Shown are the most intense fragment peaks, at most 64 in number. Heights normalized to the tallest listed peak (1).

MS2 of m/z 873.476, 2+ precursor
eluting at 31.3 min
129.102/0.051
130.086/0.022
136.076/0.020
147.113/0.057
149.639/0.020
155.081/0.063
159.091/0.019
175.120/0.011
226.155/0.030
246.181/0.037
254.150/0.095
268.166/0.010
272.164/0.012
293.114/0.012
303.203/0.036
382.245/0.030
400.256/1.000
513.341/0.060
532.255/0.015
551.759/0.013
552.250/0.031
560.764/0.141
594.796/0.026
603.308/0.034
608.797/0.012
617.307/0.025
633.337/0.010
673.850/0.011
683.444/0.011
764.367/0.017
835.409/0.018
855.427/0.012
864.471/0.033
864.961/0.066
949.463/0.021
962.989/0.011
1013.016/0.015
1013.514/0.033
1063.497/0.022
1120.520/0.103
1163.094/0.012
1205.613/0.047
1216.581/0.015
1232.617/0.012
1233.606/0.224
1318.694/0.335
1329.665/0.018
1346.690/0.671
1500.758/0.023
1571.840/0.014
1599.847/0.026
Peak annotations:
ion	m/z
y1-H2O	129.102
y1-NH3	130.086
y1	147.113
int(PG)	155.081
y2	246.181
int(PGV)	254.150
int(IPG)	268.166
y3	303.203
y4-H2O	382.245
y4	400.256
y5	513.341
b9(2+)	532.255
b10-H2O(2+)	551.759
b10-NH3(2+)	552.250
b10(2+)	560.764
b11-NH3(2+)	608.797
b11(2+)	617.307
b5	633.337
b12(2+)	673.850
y7	683.444
b7	835.409
precursor-H2O(2+)	864.471
precursor-NH3(2+)	864.961
b8	949.463
b9	1063.497
b10	1120.520
a11	1205.613
b11-NH3	1216.581
b11	1233.606
a12	1318.694
b12-NH3	1329.665
b12	1346.690
b14	1500.758
a15	1571.840
b15	1599.847
Proposed peptides: {"VTFREMANNGLIPGVK": "99%"}
Modifications: none
Explained intensity: 92%
Bonds covered: 10 of 15
Species: Cellulophaga lytica
Residues the ladder does not order: V1-E5, M6-A7

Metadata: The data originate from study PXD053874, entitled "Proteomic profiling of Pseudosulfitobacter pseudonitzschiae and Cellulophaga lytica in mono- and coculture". The study covers Cellulophaga lytica and Pseudosulfitobacter pseudonitzschiae. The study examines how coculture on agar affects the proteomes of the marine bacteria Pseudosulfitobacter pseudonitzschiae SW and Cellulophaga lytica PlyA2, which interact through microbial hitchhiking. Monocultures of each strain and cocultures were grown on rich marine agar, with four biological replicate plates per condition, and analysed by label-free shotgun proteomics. Recorded for this sample: material: cells from agar colonies; medium: RMAR agar (1.2% agar). The enzyme used for digestion was trypsin. Data were collected with HCD fragmentation on Orbitrap Exploris 480.